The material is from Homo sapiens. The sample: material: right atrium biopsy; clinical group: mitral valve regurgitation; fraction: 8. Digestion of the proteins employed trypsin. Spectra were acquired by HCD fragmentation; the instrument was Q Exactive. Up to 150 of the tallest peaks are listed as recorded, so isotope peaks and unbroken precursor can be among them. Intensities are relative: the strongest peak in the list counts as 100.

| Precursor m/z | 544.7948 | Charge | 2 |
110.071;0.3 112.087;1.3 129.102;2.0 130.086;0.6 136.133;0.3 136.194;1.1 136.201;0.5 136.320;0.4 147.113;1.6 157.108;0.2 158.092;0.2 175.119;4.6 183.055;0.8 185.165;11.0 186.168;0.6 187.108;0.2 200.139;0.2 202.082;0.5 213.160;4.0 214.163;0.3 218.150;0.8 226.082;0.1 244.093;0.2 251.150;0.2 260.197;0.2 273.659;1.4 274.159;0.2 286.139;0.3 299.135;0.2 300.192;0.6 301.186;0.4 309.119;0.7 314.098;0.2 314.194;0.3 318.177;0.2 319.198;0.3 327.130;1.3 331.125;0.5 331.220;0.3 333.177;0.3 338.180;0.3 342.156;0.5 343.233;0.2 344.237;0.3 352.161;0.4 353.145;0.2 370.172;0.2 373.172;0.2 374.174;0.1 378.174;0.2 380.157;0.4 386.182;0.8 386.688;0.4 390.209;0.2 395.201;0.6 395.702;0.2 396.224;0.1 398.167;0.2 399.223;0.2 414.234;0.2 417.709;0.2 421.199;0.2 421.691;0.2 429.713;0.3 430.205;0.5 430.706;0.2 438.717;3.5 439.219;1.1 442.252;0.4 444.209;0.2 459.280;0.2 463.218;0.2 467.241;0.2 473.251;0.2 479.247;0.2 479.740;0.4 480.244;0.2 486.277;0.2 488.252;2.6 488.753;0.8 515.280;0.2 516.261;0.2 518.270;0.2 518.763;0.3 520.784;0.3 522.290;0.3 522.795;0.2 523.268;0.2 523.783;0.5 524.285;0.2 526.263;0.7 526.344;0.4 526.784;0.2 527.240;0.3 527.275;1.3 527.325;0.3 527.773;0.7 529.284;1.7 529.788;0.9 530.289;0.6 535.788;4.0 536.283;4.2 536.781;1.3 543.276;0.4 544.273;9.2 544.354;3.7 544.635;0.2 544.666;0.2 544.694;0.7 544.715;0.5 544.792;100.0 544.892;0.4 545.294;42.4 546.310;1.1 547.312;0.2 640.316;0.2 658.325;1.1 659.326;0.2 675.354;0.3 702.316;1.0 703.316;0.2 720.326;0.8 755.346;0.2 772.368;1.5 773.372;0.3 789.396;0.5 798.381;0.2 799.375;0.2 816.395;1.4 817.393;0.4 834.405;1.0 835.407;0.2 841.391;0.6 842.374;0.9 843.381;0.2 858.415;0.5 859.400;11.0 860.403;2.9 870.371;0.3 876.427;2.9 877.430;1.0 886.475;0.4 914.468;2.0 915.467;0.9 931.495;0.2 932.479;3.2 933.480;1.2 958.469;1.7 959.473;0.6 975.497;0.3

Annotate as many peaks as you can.
544.792 prec^2+, 545.294 prec^2+ isotope, 859.400 y7-NH3, 185.165 a2, 175.119 y1, 536.283 prec-NH3^2+, 535.788 prec-H2O^2+, 213.160 b2, 438.717 y7^2+, 876.427 y7, 860.403 y7-NH3 isotope, 488.252 y8^2+, 914.468 b8, 529.284 y4-NH3, 958.469 y8-NH3, 772.368 y6-NH3, 273.659 y4^2+, 112.087 immonium R-NH3, 536.781 prec-NH3^2+ isotope, 439.219 y7^2+ isotope, 658.325 y5-NH3, 877.430 y7 isotope, 915.467 b8 isotope, 488.753 y8^2+ isotope, 959.473 y8-NH3 isotope, 395.201 y6^2+, 186.168 a2 isotope, 300.192 b3, 530.289 y4-NH3 isotope, 858.415 y7-H2O, 430.205 y7-NH3^2+, 202.082 int. SN, 331.125 int. SNE, 789.396 y6, 479.740 y8-NH3^2+, 442.252 y3-NH3, 886.475 a8, 338.180 y5^2+, 429.713 y7-H2O^2+, 675.354 y5, 773.372 y6-NH3 isotope, 314.194 y2-NH3, 214.163 b2 isotope, 975.497 y8, 331.220 y2, 187.108 int. VS, 157.108 y1-H2O, 274.159 y4^2+ isotope, 414.234 b4, 659.326 y5-NH3 isotope, 244.093 int. NE, 158.092 y1-NH3, 395.702 y6^2+ isotope, 480.244 y8-NH3^2+ isotope, 459.280 y3, 479.247 y8-H2O^2+, 430.706 y7-NH3^2+ isotope, 226.082 int. NE-H2O, 396.224 b4-H2O

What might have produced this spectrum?
LVSNESQRR, 99%